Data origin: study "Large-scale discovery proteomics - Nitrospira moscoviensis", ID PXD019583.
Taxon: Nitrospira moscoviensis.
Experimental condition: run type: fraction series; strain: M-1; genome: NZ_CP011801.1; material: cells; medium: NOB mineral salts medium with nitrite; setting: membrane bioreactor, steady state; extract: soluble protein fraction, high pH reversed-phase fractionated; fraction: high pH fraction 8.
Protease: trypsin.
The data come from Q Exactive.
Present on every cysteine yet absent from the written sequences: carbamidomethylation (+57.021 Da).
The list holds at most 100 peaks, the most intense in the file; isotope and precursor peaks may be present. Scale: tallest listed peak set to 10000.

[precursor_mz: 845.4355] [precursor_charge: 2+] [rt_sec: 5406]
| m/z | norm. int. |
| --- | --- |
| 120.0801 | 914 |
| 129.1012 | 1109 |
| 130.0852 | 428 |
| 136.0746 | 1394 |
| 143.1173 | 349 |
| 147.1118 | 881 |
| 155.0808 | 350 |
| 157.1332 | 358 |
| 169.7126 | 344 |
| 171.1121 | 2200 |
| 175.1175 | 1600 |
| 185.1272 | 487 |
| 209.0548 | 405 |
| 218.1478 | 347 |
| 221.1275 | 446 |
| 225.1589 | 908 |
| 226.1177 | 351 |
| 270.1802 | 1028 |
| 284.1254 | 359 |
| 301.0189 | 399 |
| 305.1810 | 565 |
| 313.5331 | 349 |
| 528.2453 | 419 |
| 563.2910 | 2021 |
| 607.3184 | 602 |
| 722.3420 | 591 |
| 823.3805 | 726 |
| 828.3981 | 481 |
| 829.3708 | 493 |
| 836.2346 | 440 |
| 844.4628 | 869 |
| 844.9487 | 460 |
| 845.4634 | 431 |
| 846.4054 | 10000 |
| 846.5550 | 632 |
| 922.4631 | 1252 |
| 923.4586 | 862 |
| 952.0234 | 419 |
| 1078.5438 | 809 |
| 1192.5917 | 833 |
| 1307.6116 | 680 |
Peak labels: 175.1175 (y1); 607.3184 (y5); 722.3420 (y6); 823.3805 (y7); 922.4631 (y8); 1078.5438 (y10); 1192.5917 (y11); 1307.6116 (y12); 171.1121 (b2); 270.1802 (b3); 143.1173 (a2); 120.0801 (immonium F); 923.4586 (y8 iso1)
Proposed sequence: VAVLDNGVVTDLFGDR
Certainty: 0.90
Elemental formula: C74H120N20O25; Precursor error: -10.0 ppm; Matched intensity: 32%; Species: Nitrospira moscoviensis; Neutral mass: 1688.856 Da; Stretches of unproven order: V1-A2, G7-V8, L12-D15